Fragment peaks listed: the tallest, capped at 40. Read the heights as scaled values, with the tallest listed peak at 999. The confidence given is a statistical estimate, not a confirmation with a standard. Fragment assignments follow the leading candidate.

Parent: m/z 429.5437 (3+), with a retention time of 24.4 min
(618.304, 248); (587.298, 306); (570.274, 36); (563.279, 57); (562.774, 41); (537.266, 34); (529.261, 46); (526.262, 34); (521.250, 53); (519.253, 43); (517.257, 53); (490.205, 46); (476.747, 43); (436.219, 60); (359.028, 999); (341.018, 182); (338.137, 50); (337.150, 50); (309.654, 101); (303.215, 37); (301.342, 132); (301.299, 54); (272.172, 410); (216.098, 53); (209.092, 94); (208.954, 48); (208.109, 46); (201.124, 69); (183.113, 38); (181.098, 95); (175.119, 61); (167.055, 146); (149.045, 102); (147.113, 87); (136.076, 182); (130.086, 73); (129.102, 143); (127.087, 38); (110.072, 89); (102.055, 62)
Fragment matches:
  147.11 y(1) +K
  303.22 y(2) +R
  521.25 y(4) +CD
  618.30 y(5) +P
  309.65 y(5)++
  129.10 y(1)-H2O
  130.09 y(1)-NH3
  208.11 b(2)-H2O
  209.09 b(2)-NH3
  337.15 b(3)-H2O
  338.14 b(3)-NH3
  436.22 b(4)-H2O
  537.27 b(5)-H2O
  102.06 E immonium
Matches:
* QPEVTNPCDRK (prob. 90%)
Formula: C52H87N17O19S
Explained intensity: 25%
Bonds covered: 4 of 10
Source protein: Prolow-density lipoprotein receptor-related protein 1 (Lrp1, Q91ZX7)
Residues: 4145-4155
Organism: Mus musculus
Observed mass: 1285.609 Da

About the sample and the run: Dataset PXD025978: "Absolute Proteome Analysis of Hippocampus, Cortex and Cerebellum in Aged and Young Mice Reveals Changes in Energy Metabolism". Taxonomy: Mus musculus. Sample details: strain: C57BL/10J; extract: SDS lysate, MED FASP LysC and trypsin digest. Peptides were generated by digestion with trypsin. Recorded with HCD fragmentation (instrument: Q Exactive HF).